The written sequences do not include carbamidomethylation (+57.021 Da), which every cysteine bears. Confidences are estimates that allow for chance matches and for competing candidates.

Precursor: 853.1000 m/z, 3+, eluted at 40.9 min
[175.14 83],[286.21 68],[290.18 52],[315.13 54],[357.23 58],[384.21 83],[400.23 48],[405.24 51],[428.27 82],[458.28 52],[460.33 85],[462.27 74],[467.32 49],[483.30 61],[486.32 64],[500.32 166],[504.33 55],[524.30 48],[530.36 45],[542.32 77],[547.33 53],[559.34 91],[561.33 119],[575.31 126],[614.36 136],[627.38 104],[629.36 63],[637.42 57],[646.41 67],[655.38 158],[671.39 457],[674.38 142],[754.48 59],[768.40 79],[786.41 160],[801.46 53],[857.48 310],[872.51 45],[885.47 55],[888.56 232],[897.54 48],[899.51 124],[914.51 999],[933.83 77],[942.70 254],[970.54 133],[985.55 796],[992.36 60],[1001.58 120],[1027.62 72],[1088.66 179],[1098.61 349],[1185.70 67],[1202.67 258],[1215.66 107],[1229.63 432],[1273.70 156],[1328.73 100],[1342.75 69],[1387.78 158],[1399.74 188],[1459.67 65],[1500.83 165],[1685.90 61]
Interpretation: GIDAAFVPTGQTGIMIAGWGNPIDR
Confidence in the match: 0.99
Modifications: none
Monoisotopic mass: 2556.2795 Da
Precursor mass error: -0.5 ppm
Explained intensity: 62%
Bond coverage: 19 of 24
Order not fixed by the main ion series: G1-D3, P8-T9, G10-Q11, P22-I23
Identified fragments:
175.14: y1
290.18: y2
500.32: y4
614.36: y5
671.39: y6
857.48: y7
914.51: y8
985.55: y9
1098.61: y10
1229.63: y11
1342.75: y12
1399.74: y13
1500.83: y14
1685.90: y16
942.70: y18²⁺
286.21: b3
357.23: b4
428.27: b5
575.31: b6
674.38: b7
872.51: b9
1215.66: b13
1328.73: b14
1459.67: b15
483.30: y4-NH3
897.54: y8-NH3
400.23: a5
547.33: a6
646.41: a7

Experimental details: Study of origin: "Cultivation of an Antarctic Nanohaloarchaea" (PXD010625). Cell pellet bead-beaten in RIPA buffer; proteins separated on 3-8% Tris-acetate gel, silver-stained, sliced by size range, reduced, alkylated, trypsin-digested in gel; nanoLC-MS/MS on Orbitrap Fusion Lumos. The sample: run type: fraction series; organism: Candidatus Nanohaloarchaeum antarcticus with Halorubrum lacusprofundi (enrichment co-culture); material: cells (whole cell protein extract); extract: SDS-PAGE gel slice, in-gel trypsin digest; fraction: gel slice below 52 kDa. The proteins had been digested by trypsin. Measurements were performed with Orbitrap Fusion Lumos as the instrument. Fragment m/z values are accurate only to about 0.5.